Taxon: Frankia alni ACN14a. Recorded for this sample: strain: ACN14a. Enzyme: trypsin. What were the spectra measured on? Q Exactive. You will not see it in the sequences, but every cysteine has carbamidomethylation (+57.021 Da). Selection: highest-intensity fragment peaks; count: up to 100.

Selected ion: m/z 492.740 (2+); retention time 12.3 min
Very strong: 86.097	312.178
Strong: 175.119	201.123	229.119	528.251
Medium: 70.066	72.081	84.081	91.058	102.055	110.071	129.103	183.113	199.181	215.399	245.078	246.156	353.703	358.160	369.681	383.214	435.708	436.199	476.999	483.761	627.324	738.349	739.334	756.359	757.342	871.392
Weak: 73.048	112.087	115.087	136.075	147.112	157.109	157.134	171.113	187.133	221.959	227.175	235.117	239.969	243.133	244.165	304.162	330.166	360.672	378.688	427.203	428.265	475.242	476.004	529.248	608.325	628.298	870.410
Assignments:
175.119  y1 +R
312.178  y2 +H
427.203  y3 +D
528.251  y4 +T
627.324  y5 +V
756.359  y6 +E
378.688  y6 2+
871.392  y7 +D
436.199  y7 2+
229.119  b2 +LD
358.160  b3 +E
157.109  y1-H2O
738.349  y6-H2O
739.334  y6-NH3
369.681  y6-H2O 2+
201.123  a2
330.166  a3
245.078  int DE
72.081  Imm-V
86.097  Imm-L/I
102.055  Imm-E
110.071  Imm-H
112.087  Imm-R-NH3
Best hit: LDEVTDHR
Match confidence: confident, 99%
Calculated mass: 983.4672 Da
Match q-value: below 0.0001
Organism: Frankia alni
Observed mass: 983.465 Da